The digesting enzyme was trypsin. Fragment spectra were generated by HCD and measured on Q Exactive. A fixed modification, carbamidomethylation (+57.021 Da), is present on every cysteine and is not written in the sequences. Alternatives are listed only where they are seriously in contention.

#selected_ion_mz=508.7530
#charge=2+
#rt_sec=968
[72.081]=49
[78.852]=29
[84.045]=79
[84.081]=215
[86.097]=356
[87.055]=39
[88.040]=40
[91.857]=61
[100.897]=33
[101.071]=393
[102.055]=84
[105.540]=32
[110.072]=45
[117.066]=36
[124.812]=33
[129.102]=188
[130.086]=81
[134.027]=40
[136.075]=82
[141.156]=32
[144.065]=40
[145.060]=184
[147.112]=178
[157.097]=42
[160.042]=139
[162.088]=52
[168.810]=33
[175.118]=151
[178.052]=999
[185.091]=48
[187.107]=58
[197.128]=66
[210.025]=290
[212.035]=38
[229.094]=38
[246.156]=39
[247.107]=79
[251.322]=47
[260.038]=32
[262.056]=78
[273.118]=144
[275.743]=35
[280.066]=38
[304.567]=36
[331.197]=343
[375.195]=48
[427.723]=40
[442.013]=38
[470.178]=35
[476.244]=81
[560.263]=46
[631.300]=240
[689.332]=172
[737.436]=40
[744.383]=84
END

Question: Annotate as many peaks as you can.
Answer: 84.045 immonium Q-NH3 | 84.081 immonium K-NH3 | 86.097 immonium L/I | 87.055 immonium N | 88.040 immonium D | 101.071 immonium Q | 117.066 a2 | 129.102 y1-H2O | 130.086 y1-NH3 | 145.060 b2 | 147.112 y1 | 273.118 b3 | 331.197 y3 | 427.723 y8-H2O^2 | 560.263 y5 | 631.300 y6 | 744.383 y7

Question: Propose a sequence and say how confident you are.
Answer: SGQIANDPSK - 99%

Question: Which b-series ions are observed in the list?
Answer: b2 and b3.

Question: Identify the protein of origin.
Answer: Small nuclear ribonucleoprotein Sm D1 (SMD1, Q02260), residues 119 to 128.

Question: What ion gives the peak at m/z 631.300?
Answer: m/z 631.300 represents y6, namely the last 6 residues (ANDPSK), charge 1+.

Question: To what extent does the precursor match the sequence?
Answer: Theoretical m/z = 508.7540, thus error = -2.0 ppm.